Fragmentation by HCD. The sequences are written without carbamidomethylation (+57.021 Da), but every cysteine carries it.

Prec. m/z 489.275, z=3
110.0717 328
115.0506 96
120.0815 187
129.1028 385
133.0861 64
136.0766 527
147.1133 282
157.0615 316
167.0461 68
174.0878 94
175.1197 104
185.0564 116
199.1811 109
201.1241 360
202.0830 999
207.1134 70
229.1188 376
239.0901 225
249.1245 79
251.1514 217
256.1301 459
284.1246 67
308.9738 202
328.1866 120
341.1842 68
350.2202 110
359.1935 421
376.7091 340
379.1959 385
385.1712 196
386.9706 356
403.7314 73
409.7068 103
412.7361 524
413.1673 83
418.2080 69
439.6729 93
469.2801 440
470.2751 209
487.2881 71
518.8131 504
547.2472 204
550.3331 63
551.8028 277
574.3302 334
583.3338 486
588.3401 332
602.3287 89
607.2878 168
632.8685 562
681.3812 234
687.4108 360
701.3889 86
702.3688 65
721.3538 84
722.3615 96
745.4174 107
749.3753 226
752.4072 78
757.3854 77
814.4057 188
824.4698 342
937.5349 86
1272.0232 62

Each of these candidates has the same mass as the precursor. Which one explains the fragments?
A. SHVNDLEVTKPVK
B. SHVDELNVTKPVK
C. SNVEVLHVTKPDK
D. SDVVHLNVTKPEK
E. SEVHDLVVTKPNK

C (SNVEVLHVTKPDK).

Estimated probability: 0.99
Peaks accounted for: 110.0717 Imm-H | 129.1028 y1-H2O | 147.1133 y1 | 174.0878 a2 | 185.0564 b2-NH3 | 201.1241 internal VT | 202.0830 b2 | 229.1188 internal VE | 251.1514 internal LH | 284.1246 b3-NH3 | 328.1866 internal VEV | 341.1842 y3-H2O | 350.2202 internal VLH | 359.1935 y3 | 403.7314 y7-H2O(2+) | 412.7361 y7(2+) | 413.1673 b4-NH3 | 469.2801 y8(2+) | 487.2881 y4 | 518.8131 y9(2+) | 574.3302 y10-H2O(2+) | 583.3338 y10(2+) | 588.3401 y5 | 632.8685 y11(2+) | 681.3812 y12-NH3(2+) | 687.4108 y6 | 824.4698 y7